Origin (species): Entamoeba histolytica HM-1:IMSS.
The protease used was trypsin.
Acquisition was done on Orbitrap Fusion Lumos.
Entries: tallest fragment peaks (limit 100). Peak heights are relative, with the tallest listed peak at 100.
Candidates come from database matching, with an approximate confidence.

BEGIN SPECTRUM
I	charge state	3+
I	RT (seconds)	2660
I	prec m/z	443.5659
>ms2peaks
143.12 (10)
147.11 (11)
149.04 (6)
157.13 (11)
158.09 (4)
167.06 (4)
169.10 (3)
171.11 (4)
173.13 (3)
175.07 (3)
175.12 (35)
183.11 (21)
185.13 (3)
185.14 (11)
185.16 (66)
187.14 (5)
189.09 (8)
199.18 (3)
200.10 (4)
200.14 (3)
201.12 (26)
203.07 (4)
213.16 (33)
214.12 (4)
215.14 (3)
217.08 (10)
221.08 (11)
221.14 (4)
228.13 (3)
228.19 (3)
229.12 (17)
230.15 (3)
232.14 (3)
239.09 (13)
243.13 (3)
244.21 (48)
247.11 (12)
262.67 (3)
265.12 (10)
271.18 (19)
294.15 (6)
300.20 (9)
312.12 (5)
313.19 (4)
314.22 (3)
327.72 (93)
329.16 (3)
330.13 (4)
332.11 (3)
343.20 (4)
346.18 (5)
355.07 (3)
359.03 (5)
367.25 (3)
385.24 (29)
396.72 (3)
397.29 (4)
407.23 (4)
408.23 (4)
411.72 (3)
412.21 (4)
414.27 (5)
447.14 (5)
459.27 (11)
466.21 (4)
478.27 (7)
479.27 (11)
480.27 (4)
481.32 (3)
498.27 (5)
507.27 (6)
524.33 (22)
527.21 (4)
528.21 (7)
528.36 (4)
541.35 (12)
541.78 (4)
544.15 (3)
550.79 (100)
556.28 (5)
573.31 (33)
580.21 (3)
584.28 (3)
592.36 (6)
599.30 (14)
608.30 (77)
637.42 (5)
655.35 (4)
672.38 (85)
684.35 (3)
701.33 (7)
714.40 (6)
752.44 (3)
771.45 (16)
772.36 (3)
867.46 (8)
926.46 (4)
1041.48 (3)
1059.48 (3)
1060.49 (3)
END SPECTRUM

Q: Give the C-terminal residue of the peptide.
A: Arginine, i.e. R.

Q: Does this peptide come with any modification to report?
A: No, nothing to report.

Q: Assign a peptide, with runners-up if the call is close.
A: LDSEDDLPLRR
Reliability: 0.99

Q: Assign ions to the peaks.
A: 175.12 -> y(1); 541.35 -> y(4); 271.18 -> y(4)^2+; 327.72 -> y(5)^2+; 385.24 -> y(6)^2+; 507.27 -> y(8)^2+; 550.79 -> y(9)^2+; 608.30 -> y(10)^2+; 229.12 -> b(2); 158.09 -> y(1)-17; 524.33 -> y(4)-17; 262.67 -> y(4)-17^2+; 637.42 -> y(5)-17; 752.44 -> y(6)-17; 867.46 -> y(7)-17; 498.27 -> y(8)-18^2+; 541.78 -> y(9)-18^2+; 599.30 -> y(10)-18^2+; 201.12 -> a(2); 175.07 -> int DS-28; 189.09 -> int SE-28; 203.07 -> int DS; 217.08 -> int SE; 332.11 -> int DSE; 367.25 -> int PLR; 447.14 -> int DSED
Looks chimeric with: IVVNLNGR [z=2] - 213.16 -> b(2); 232.14 -> y(2); 346.18 -> y(3); 459.27 -> y(4); 573.31 -> y(5); 672.38 -> y(6); 771.45 -> y(7)